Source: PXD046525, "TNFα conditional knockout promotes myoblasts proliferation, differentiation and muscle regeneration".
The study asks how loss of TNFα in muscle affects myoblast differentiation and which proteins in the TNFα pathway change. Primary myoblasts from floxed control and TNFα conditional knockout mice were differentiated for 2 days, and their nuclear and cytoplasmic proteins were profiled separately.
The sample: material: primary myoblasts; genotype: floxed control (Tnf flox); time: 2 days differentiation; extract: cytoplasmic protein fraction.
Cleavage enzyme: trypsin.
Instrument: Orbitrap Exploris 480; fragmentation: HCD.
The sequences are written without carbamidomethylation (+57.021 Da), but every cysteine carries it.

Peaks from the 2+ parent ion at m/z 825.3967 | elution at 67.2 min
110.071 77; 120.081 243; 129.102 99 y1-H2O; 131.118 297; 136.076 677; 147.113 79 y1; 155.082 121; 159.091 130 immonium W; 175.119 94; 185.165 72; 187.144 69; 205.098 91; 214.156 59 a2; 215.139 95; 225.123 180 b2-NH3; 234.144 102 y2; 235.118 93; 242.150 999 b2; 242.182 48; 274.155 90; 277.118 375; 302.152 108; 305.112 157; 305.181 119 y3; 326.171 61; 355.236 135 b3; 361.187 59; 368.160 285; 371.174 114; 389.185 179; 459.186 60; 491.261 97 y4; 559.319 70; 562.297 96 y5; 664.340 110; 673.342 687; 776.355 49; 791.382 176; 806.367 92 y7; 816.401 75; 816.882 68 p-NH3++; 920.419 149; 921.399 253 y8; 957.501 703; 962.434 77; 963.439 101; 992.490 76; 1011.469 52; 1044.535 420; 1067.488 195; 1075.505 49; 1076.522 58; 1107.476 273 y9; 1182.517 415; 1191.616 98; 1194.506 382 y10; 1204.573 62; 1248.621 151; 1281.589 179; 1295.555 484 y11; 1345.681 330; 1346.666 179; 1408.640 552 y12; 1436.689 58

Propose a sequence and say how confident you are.
#1 LQLTSWDEDAWASK 99%

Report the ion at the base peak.
The peak at m/z 242.150 is assigned to b2, which represents the first 2 residues (LQ), charge 1+.

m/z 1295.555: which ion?
That peak, m/z 1295.555, is y11: the last 11 residues (TSWDEDAWASK), charge 1+.